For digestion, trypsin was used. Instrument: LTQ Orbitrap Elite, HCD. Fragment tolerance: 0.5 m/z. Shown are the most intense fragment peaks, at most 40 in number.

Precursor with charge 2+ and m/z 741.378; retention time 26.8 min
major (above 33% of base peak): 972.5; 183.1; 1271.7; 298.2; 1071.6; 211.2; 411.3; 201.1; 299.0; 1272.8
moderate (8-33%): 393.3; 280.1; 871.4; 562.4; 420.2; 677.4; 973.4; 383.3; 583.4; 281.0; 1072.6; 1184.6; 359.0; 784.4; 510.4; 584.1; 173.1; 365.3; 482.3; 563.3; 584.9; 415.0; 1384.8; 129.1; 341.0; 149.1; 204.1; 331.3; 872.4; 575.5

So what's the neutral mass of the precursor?
1480.741 Da, found by subtracting 1.00728 from the m/z and multiplying the difference by 2.

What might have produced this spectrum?
  PLSLVTSSNYSEGK (prob. 0.99)

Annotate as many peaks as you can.
129.1: y1-H2O
183.1: a2
204.1: y2
211.2: b2
280.1: b3-H2O
298.2: b3
383.3: a4
393.3: b4-H2O
411.3: b4
420.2: y4
482.3: a5
510.4: b5
583.4: a6 or y5
784.4: y7
871.4: y8
872.4: y8 isotope
972.5: y9
973.4: y9 isotope
1071.6: y10
1072.6: y10 isotope
1184.6: y11
1271.7: y12
1272.8: y12 isotope
1384.8: y13

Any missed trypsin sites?
None.